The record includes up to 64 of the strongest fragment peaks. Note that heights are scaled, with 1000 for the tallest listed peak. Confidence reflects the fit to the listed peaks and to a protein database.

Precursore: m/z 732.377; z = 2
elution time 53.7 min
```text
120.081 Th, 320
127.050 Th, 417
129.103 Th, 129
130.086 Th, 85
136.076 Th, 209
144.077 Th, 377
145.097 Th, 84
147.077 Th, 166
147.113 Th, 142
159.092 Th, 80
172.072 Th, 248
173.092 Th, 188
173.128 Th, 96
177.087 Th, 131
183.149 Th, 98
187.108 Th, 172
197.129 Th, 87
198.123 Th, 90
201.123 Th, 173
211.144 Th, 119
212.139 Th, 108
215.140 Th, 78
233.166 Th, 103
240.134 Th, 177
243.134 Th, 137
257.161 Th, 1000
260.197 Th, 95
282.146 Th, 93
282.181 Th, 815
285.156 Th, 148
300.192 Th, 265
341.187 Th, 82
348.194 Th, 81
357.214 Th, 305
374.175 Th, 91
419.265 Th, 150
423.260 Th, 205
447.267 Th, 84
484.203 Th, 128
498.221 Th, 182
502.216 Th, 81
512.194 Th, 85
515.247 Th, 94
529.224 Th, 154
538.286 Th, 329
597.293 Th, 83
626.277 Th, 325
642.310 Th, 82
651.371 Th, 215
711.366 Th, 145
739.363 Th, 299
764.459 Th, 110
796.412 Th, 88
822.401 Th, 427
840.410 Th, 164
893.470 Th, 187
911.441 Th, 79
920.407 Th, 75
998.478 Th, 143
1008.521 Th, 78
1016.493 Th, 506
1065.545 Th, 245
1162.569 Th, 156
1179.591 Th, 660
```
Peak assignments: {"y1-H2O+": 129.10, "y1-NH3+": 130.09, "immonium Y": 136.08, "a1+": 144.08, "y1+": 147.11, "b1+": 172.07, "a2+": 257.16, "y2+": 260.20, "b2+": 285.16, "y3+": 423.26, "y4+": 538.29, "y5+": 651.37, "y6+": 764.46, "y8+": 1008.52, "y9+": 1065.55, "y10-NH3+": 1162.57, "y10+": 1179.59}
Top candidate: [Carbamidomethyl]-NINGDELIDYLK
Probability correct: 0.90
Close rivals: none
Mods: carbamidomethylation on the N-terminus | Molecular formula: C64H102N16O23 | Theoretical neutral mass: 1462.7304 Da | Matched intensity: 35% | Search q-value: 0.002

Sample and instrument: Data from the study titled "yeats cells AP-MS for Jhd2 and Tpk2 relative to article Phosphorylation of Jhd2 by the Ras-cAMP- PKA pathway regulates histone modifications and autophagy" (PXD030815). The specimen is from Saccharomyces cerevisiae. Experimental condition: material: affinity-purified protein complexes from cell lysate; medium: YPD rich medium; time: grown to OD600 1.0; extract: anti-FLAG or IgG bead affinity purification, on-bead trypsin digest. Digestion of the proteins employed trypsin. Setup: Q Exactive HF, HCD.